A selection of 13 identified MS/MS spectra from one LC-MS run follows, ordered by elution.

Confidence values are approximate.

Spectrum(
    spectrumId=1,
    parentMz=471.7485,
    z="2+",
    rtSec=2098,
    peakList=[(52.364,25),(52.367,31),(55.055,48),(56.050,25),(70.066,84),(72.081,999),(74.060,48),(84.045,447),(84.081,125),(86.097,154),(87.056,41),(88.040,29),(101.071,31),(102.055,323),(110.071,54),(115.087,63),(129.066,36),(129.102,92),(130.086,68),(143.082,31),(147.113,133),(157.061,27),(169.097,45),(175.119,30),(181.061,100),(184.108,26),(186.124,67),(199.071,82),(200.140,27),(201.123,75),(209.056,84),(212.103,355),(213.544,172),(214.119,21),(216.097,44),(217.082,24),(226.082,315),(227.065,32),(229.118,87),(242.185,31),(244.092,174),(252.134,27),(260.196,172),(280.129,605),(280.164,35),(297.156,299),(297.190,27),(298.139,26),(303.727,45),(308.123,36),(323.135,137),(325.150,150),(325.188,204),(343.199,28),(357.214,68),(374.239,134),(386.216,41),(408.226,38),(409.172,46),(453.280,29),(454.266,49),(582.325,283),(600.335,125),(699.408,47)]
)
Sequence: ENVEPNLK
Certainty: near certain
Calculated mass: 941.4818 Da
Matched intensity: 67%
Order not fixed by the main ion series: E1-N2, E4-P5
Peak labels: 147.11 is y1; 260.20 is y2; 374.24 is y3; 600.34 is y5; 699.41 is y6; 244.09 is b2; 129.10 is y1-18; 130.09 is y1-17; 242.19 is y2-18; 357.21 is y3-17; 453.28 is y4-18; 454.27 is y4-17; 582.33 is y5-18; 226.08 is b2-18; 227.07 is b2-17; 325.15 is b3-18; 102.06 is a1; 216.10 is a2; 184.11 is internal-PN-28; 186.12 is internal-NV-28; 201.12 is internal-VE-28; 212.10 is internal-PN; 214.12 is internal-NV; 229.12 is internal-VE; 325.19 is internal-PNL; 70.07 is P immonium; 72.08 is V immonium; 84.05 is E-18 immonium; 84.08 is K-17 immonium; 86.10 is L/I immonium; 87.06 is N immonium

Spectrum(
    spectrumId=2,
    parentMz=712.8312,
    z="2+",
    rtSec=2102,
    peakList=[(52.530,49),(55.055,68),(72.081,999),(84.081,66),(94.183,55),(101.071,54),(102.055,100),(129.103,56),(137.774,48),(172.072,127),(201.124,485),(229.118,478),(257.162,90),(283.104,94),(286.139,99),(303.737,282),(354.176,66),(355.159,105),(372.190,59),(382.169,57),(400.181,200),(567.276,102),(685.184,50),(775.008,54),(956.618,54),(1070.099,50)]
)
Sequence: VEGNVETEYEQK
Certainty: very likely
Calculated mass: 1423.6467 Da
Matched intensity: 75%
Order not fixed by the main ion series: V1-E2, V5-E8, Y9-K12
Peak labels: 567.28 is y4; 229.12 is b2; 286.14 is b3; 400.18 is b4; 129.10 is y1-18; 257.16 is y2-18; 382.17 is b4-18; 201.12 is a2; 372.19 is a4; 172.07 is internal-GN; 72.08 is V immonium; 84.08 is K-17 immonium; 101.07 is Q immonium; 102.06 is E immonium

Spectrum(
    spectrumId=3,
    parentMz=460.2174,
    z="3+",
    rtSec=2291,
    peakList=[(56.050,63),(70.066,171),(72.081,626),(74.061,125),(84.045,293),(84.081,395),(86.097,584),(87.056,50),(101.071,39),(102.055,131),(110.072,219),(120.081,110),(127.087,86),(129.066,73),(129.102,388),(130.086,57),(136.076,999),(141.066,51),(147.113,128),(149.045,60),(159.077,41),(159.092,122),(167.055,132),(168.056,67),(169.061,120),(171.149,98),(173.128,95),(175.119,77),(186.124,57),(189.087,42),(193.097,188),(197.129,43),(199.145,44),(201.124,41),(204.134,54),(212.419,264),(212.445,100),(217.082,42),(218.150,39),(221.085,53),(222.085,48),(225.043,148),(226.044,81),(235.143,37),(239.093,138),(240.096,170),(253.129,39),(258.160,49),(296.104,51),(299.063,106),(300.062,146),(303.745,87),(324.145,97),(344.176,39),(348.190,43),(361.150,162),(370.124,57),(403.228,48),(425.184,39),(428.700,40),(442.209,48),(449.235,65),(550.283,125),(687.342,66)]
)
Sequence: EGGYVWHTTGSGK
Certainty: near certain
Calculated mass: 1377.6313 Da
Matched intensity: 50%
Order not fixed by the main ion series: E1-W6, G10-S11
Peak labels: 147.11 is y1; 74.06 is y1^2; 204.13 is y2; 348.19 is y4; 449.24 is y5; 550.28 is y6; 687.34 is y7; 344.18 is y7^2; 129.10 is y1-18; 130.09 is y1-17; 186.12 is y2-18; 428.70 is y8-17^2; 169.06 is b2-18; 102.06 is a1; 159.08 is a2; 72.08 is V immonium; 84.05 is E-18 immonium; 84.08 is K-17 immonium; 110.07 is H immonium; 136.08 is Y immonium; 159.09 is W immonium

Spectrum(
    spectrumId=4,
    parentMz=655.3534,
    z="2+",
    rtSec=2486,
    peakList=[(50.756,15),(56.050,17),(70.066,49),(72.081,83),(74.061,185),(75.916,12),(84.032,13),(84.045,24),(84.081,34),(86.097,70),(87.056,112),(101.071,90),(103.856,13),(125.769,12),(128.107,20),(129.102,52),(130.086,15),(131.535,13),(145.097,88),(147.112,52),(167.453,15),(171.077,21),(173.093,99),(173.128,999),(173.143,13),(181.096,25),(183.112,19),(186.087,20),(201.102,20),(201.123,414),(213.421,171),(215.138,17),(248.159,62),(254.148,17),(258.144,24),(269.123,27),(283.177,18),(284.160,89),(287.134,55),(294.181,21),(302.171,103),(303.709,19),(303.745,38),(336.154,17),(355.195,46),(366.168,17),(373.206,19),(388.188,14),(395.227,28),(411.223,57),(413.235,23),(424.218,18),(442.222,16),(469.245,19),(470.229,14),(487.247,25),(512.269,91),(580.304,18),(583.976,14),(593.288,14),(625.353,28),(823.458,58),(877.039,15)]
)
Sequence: TVTANPTITYTK
Certainty: near certain
Calculated mass: 1308.6925 Da
Matched intensity: 79%
Order not fixed by the main ion series: T1-V2, P6-T7
Peak labels: 147.11 is y1; 248.16 is y2; 411.22 is y3; 512.27 is y4; 625.35 is y5; 823.46 is y7; 469.25 is y8^2; 201.12 is b2; 302.17 is b3; 373.21 is b4; 487.25 is b5; 129.10 is y1-18; 130.09 is y1-17; 183.11 is b2-18; 284.16 is b3-18; 355.20 is b4-18; 470.23 is b5-17; 74.06 is a1; 173.13 is a2; 145.10 is internal-TA-28; 173.09 is internal-TA; 186.09 is internal-AN; 215.14 is internal-TI; 269.12 is internal-TAN-18; 287.13 is internal-TAN; 413.24 is internal-PTIT; 70.07 is P immonium; 72.08 is V immonium; 84.08 is K-17 immonium; 86.10 is L/I immonium; 87.06 is N immonium

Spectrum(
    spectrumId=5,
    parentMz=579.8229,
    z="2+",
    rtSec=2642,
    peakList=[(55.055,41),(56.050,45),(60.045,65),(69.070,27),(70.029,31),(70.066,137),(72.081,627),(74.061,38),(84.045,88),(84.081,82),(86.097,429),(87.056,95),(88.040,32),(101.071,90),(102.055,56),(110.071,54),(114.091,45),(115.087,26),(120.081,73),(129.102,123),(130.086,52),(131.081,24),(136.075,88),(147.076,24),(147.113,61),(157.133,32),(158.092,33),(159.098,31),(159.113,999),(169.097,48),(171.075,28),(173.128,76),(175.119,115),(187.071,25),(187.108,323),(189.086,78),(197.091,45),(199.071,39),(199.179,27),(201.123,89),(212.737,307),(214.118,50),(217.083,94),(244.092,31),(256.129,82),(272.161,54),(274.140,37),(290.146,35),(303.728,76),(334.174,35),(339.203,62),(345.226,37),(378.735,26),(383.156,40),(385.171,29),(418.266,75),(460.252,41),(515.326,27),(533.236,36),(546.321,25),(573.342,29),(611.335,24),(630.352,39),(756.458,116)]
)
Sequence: SVSEPLQTGIK
Certainty: near certain
Calculated mass: 1157.6292 Da
Matched intensity: 67%
Order not fixed by the main ion series: S1-V2, P5-L6, T8-I10
Peak labels: 147.11 is y1; 418.27 is y4; 546.32 is y5; 756.46 is y7; 378.74 is y7^2; 187.11 is b2; 274.14 is b3; 129.10 is y1-18; 130.09 is y1-17; 169.10 is b2-18; 256.13 is b3-18; 385.17 is b4-18; 60.05 is a1; 159.11 is a2; 189.09 is internal-SE-28; 199.07 is internal-SE-18; 217.08 is internal-SE; 272.16 is internal-TGI; 339.20 is internal-PLQ; 70.07 is P immonium; 72.08 is V immonium; 74.06 is T immonium; 84.05 is E-18 immonium; 84.08 is K-17 immonium; 86.10 is L/I immonium; 101.07 is Q immonium; 102.06 is E immonium

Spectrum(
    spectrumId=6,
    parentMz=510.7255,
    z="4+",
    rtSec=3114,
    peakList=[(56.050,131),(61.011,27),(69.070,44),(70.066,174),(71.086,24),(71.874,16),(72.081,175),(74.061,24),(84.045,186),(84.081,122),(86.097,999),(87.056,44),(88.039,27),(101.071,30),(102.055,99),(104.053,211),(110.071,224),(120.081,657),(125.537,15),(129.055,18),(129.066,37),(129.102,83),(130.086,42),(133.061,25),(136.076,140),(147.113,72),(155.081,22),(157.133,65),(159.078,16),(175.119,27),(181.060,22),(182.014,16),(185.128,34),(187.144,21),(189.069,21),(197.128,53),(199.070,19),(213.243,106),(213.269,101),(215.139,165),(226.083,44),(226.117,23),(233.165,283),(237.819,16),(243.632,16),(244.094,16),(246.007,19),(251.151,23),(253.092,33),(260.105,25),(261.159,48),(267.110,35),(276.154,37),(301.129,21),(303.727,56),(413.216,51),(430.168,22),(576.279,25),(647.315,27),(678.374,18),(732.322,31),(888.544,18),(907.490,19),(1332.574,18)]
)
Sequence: FIENDDIHDYMAYHEK
Certainty: very likely
Calculated mass: 2038.8731 Da
Matched intensity: 68%
Order not fixed by the main ion series: F1-I2, E3-M11
Peak labels: 147.11 is y1; 74.06 is y1^2; 276.15 is y2; 413.22 is y3; 576.28 is y4; 647.32 is y5; 261.16 is b2; 129.10 is y1-18; 130.09 is y1-17; 233.17 is a2; 226.08 is internal-EN-18; 244.09 is internal-EN; 251.15 is internal-IH; 253.09 is internal-HD; 267.11 is internal-HE; 301.13 is internal-YH; 84.05 is E-18 immonium; 84.08 is K-17 immonium; 86.10 is L/I immonium; 87.06 is N immonium; 88.04 is D immonium; 102.06 is E immonium; 104.05 is M immonium; 110.07 is H immonium; 120.08 is F immonium; 136.08 is Y immonium

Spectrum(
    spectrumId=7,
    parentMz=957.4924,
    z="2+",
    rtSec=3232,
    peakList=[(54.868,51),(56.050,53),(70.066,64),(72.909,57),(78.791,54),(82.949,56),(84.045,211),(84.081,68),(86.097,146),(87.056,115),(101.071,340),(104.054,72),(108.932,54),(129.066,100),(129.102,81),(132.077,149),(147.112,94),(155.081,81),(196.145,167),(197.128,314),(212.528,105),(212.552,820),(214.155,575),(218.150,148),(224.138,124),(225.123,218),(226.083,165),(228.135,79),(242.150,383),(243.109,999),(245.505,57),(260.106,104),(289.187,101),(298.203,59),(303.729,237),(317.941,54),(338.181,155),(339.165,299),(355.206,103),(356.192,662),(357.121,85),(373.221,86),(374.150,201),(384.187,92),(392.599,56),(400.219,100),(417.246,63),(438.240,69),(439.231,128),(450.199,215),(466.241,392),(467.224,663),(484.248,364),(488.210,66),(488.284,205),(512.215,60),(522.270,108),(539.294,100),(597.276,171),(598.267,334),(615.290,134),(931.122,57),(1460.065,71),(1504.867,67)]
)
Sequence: QINQMPGLSTDQLAQAAK
Certainty: near certain
Calculated mass: 1912.9677 Da
Matched intensity: 66%
Order not fixed by the main ion series: Q1-I2, P6-L13
Peak labels: 147.11 is y1; 218.15 is y2; 289.19 is y3; 417.25 is y4; 488.28 is y5; 242.15 is b2; 356.19 is b3; 484.25 is b4; 615.29 is b5; 129.10 is y1-18; 400.22 is y4-17; 224.14 is b2-18; 225.12 is b2-17; 338.18 is b3-18; 339.17 is b3-17; 466.24 is b4-18; 467.22 is b4-17; 597.28 is b5-18; 598.27 is b5-17; 101.07 is a1; 214.16 is a2; 155.08 is internal-PG; 228.14 is internal-IN; 243.11 is internal-NQ; 260.11 is internal-QM; 374.15 is internal-NQM; 70.07 is P immonium; 84.05 is Q-17 immonium; 84.08 is K-17 immonium; 86.10 is L/I immonium; 87.06 is N immonium; 104.05 is M immonium

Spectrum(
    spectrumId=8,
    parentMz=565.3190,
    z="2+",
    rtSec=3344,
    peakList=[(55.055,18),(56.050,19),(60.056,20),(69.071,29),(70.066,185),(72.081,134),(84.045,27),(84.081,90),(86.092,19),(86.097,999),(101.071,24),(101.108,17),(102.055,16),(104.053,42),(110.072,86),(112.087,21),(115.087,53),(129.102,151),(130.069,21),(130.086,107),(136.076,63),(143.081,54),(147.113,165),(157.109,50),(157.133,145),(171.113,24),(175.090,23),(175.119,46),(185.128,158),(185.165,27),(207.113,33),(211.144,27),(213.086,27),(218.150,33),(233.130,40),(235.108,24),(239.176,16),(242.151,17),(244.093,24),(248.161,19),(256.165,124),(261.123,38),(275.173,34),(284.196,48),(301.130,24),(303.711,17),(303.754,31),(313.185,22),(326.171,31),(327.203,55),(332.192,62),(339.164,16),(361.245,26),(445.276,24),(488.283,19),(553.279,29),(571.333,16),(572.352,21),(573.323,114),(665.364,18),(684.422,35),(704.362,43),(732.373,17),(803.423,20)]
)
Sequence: AAIAVMPDLTK
Certainty: near certain
Calculated mass: 1128.6213 Da
Matched intensity: 71%
Order not fixed by the main ion series: P7-D8
Peak labels: 147.11 is y1; 248.16 is y2; 361.25 is y3; 573.32 is y5; 704.36 is y6; 803.42 is y7; 143.08 is b2; 256.17 is b3; 327.20 is b4; 129.10 is y1-18; 130.09 is y1-17; 115.09 is a2; 157.13 is internal-AI-28; 171.11 is internal-AV; 185.13 is internal-AI; 213.09 is internal-PD; 284.20 is internal-IAV; 326.17 is internal-PDL; 70.07 is P immonium; 72.08 is V immonium; 84.08 is K-17 immonium; 86.10 is L/I immonium; 101.11 is K immonium; 104.05 is M immonium
Another precursor seems to contribute: RPFVAIIGGAK (2+, m/z 564.85): 218.15 is y2; 275.17 is y3; 332.19 is y4; 445.28 is y5; 571.33 is b5; 684.42 is b6

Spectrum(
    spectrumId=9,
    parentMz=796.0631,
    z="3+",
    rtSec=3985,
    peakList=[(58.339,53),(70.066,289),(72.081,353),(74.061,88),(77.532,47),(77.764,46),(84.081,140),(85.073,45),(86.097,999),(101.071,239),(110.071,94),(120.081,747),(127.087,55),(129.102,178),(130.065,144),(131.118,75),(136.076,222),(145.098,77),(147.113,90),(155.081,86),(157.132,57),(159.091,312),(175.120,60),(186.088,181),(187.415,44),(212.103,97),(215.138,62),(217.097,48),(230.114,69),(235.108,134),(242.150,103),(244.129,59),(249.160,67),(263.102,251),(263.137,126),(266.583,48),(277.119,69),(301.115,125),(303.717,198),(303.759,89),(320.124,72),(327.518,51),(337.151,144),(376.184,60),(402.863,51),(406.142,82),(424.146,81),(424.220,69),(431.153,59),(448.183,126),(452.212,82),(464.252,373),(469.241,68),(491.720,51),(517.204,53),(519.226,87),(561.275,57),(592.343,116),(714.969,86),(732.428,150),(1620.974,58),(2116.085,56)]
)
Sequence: FDGQLQADSGWTDIFIKPGYK
Certainty: very likely
Calculated mass: 2385.1641 Da
Matched intensity: 61%
Order not fixed by the main ion series: F1-D2, Q6-I16, P18-Y20
Peak labels: 147.11 is y1; 74.06 is y1^2; 464.25 is y4; 592.34 is y5; 263.10 is b2; 320.12 is b3; 448.18 is b4; 561.28 is b5; 129.10 is y1-18; 431.15 is b4-17; 235.11 is a2; 127.09 is internal-PG-28; 155.08 is internal-PG; 186.09 is internal-GQ; 242.15 is internal-QL; 301.12 is internal-DGQ; 376.18 is internal-DIF; 70.07 is P immonium; 84.08 is K-17 immonium; 86.10 is L/I immonium; 101.07 is Q immonium; 120.08 is F immonium; 136.08 is Y immonium; 159.09 is W immonium

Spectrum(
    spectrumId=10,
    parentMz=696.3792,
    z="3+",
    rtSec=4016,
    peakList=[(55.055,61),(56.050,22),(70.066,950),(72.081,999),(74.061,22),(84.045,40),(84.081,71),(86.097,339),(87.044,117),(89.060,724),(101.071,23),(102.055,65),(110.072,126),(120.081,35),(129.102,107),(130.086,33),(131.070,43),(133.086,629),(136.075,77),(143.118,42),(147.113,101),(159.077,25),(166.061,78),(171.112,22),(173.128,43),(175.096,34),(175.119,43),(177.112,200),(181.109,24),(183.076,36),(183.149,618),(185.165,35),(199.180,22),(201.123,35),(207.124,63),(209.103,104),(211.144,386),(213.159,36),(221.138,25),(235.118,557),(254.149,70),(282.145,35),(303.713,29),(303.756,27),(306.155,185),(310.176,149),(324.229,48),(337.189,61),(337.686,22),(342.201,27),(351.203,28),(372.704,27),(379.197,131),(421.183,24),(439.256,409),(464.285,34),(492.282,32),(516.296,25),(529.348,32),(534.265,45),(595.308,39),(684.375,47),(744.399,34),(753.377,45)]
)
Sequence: (-17.03)-QAVPLLDPHAPIVGTGVEYK
Certainty: very likely
Calculated mass: 2086.1099 Da
Matched intensity: 50%
Order not fixed by the main ion series: Q1-A2, L6-D7, P8-V13, G14-T15, G16-E18
Peak labels: 147.11 is y1; 74.06 is y1^2; 310.18 is y2; 595.31 is y5; 753.38 is y7; 684.38 is y13^2; 183.08 is b2; 282.15 is b3; 379.20 is b4; 492.28 is b5; 129.10 is y1-18; 130.09 is y1-17; 84.05 is a1; 254.15 is a3; 351.20 is a4; 464.29 is a5; 306.16 is internal-PHA; 324.23 is internal-PLL; 342.20 is internal-LLD; 421.18 is internal-DPHA; 439.26 is internal-PLLD; 516.30 is internal-PHAPI; 70.07 is P immonium; 72.08 is V immonium; 84.08 is K-17 immonium; 86.10 is L/I immonium; 101.07 is Q immonium; 102.06 is E immonium; 110.07 is H immonium; 136.08 is Y immonium

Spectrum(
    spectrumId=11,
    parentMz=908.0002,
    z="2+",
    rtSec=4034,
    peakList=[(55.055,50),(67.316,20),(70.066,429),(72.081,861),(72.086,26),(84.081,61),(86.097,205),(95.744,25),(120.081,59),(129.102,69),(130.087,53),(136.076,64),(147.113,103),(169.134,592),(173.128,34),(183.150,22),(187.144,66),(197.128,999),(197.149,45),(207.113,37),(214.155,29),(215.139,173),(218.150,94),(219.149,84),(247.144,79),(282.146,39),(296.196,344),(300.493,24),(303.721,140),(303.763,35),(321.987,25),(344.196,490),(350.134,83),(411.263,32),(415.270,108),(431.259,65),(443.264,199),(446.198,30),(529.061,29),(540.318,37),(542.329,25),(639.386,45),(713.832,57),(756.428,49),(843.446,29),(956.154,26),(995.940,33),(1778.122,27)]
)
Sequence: LTVPVFVSESPLDNVAK
Certainty: very likely
Calculated mass: 1813.9826 Da
Matched intensity: 73%
Order not fixed by the main ion series: L1-T2, V3-P4, V5-E9, P11-D13, N14-V15
Peak labels: 147.11 is y1; 218.15 is y2; 431.26 is y4; 756.43 is y7; 843.45 is y8; 215.14 is b2; 411.26 is b4; 129.10 is y1-18; 130.09 is y1-17; 197.13 is b2-18; 296.20 is b3-18; 639.39 is b6-18; 187.14 is a2; 219.15 is internal-VF-28; 247.14 is internal-VF; 344.20 is internal-PVF; 443.26 is internal-VPVF; 70.07 is P immonium; 72.08 is V immonium; 84.08 is K-17 immonium; 86.10 is L/I immonium; 120.08 is F immonium

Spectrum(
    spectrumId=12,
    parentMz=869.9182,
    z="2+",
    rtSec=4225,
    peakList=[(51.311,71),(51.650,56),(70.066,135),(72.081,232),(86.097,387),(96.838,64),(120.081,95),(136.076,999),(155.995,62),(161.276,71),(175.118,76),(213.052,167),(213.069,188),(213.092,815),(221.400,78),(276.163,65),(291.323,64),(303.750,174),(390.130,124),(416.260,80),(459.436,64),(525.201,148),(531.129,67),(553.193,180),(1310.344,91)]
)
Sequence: (-17.03)-QYDYIVGDISADQLR
Certainty: very likely
Calculated mass: 1737.8210 Da
Matched intensity: 49%
Order not fixed by the main ion series: Q1-D3, I5-D12, Q13-L14
Peak labels: 175.12 is y1; 416.26 is y3; 390.13 is b3; 553.19 is b4; 525.20 is a4; 72.08 is V immonium; 86.10 is L/I immonium; 136.08 is Y immonium

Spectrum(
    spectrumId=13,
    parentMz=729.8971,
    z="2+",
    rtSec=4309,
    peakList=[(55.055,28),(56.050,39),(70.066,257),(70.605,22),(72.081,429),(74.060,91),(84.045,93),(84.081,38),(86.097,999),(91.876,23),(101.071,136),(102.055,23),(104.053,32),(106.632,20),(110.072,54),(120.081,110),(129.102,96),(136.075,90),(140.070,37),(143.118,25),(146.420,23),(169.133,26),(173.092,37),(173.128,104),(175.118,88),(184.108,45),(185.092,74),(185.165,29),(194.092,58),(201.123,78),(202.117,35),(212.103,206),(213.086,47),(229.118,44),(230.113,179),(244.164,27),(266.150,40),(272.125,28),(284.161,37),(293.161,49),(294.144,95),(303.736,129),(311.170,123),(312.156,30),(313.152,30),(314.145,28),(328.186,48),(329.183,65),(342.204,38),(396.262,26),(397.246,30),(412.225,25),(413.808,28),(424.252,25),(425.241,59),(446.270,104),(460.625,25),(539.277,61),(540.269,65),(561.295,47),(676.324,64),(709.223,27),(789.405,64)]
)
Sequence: QTVLDILDDVTAR
Certainty: near certain
Calculated mass: 1457.7726 Da
Matched intensity: 65%
Order not fixed by the main ion series: Q1-T2, L4-I6, V10-A12
Peak labels: 175.12 is y1; 446.27 is y4; 561.30 is y5; 676.32 is y6; 789.41 is y7; 230.11 is b2; 329.18 is b3; 212.10 is b2-18; 213.09 is b2-17; 311.17 is b3-18; 312.16 is b3-17; 424.25 is b4-18; 425.24 is b4-17; 539.28 is b5-18; 540.27 is b5-17; 101.07 is a1; 202.12 is a2; 173.09 is internal-TA; 173.13 is internal-TV-28; 201.12 is internal-TV; 229.12 is internal-LD; 328.19 is internal-VLD; 342.20 is internal-LDI; 72.08 is V immonium; 74.06 is T immonium; 84.05 is Q-17 immonium; 86.10 is L/I immonium

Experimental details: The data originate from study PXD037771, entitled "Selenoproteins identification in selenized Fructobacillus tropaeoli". The sample was prepared from Fructobacillus tropaeoli. The protease here was trypsin. For these measurements the instrument was Q Exactive HF and fragmentation was done by HCD.